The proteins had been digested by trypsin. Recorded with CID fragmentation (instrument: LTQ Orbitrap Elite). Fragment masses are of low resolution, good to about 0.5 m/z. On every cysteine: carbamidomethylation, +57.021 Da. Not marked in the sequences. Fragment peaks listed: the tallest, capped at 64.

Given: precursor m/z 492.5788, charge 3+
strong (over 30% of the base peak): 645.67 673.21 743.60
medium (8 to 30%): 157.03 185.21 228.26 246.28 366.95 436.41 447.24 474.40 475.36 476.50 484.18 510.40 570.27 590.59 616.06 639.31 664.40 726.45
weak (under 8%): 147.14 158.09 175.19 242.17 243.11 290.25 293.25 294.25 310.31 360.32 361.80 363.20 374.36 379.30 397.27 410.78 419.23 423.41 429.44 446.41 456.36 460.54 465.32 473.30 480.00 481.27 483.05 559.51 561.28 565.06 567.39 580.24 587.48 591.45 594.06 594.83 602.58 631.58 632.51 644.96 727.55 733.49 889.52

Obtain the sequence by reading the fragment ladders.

For precursor m/z 492.5788 and charge 3+: neutral mass 1474.715 Da.

y ions, from the C-terminus, starting at water plus a proton (19.018):
y1 147.14: +128.12 = K/Q
y2 310.31: +163.17 = Y
y3 423.41: +113.10 = L/I
y4 510.40: +86.99 = S
y5 639.31: +128.91 = E
y6 726.45: +87.14 = S
y7 889.52: +163.07 = Y
MH+ - last y ion: 586.20 = a gap, not read here

b-ion series, N-terminus onward, starting at 1.007 (a proton):
b2 246.28: +245.27 = a mass that would fit M + N
b3 374.36: +128.08 = K/Q
b4 473.30: +98.94 = V
b5 587.48: +114.18 = N

From these steps alone: [245.27 Da](K/Q)VNYSESLY(K/Q). L = Leu or Ile.

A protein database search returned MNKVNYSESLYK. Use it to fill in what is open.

MN weighs 245.083, for the gap of 245.27.
Total: 1474.713 Da calculated, 1474.715 Da from the precursor.

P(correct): 99%
Peak annotations: 147.14 -> y1 | 228.26 -> b4-H2O 2+ or b2-H2O | 246.28 -> b2 | 293.25 -> y2-NH3 | 294.25 -> b5 2+ | 310.31 -> y2 | 366.95 -> b6-H2O 2+ | 374.36 -> b3 | 419.23 -> b7 2+ | 423.41 -> y3 | 436.41 -> y7-H2O 2+ | 473.30 -> b4 | 484.18 -> b8 2+ | 510.40 -> y4 | 570.27 -> b5-NH3 | 587.48 -> b5 | 616.06 -> y10 2+ | 639.31 -> y5 | 673.21 -> y11 2+ | 726.45 -> y6 | 727.55 -> y6 isotope | 889.52 -> y7